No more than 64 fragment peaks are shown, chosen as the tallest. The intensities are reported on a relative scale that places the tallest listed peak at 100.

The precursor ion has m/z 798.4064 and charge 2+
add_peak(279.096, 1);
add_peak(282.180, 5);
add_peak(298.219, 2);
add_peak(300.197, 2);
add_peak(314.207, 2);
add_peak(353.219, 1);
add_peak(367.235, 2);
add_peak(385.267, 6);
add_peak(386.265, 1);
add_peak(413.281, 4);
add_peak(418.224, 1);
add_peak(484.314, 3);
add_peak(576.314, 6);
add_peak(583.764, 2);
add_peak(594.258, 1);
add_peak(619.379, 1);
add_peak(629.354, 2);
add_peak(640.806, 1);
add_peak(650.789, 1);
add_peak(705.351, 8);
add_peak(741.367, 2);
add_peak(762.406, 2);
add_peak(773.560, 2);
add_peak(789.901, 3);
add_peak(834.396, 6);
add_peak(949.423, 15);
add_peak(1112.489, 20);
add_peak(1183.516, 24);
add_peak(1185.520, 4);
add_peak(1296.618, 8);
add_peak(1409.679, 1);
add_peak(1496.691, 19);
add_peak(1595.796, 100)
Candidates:
1. VSLIAYDEESGKER	99%
PTMs: none
Molecular formula: C68H110N18O26
Calculated monoisotopic mass: 1594.7839 Da
Share of listed intensity explained: 82%
Backbone bonds with an ion: 8 of 13
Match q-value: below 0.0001
Neutral mass: 1594.798 Da
Order taken from the database: V1-S2, S10-R14
Peaks accounted for: precursor at 1595.796 | y10 at 1183.516 | y9 at 1112.489 | y8 at 949.423 | y6 at 705.351 | y11 at 1296.618 | y5 at 576.314 | y7 at 834.396 | b3-H2O at 282.180 | b4 at 413.281 | precursor-NH3++ at 789.901 | b5 at 484.314 | int(SLI) at 314.207 | b3 at 300.197 | b7 at 762.406 | b6-H2O at 629.354 | y12 at 1409.679 | int(YD) at 279.096

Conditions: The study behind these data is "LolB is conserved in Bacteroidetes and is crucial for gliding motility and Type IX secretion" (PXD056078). Species sampled: Flavobacterium johnsoniae. Proteins were cut into peptides with trypsin. Analysis was carried out on timsTOF Pro.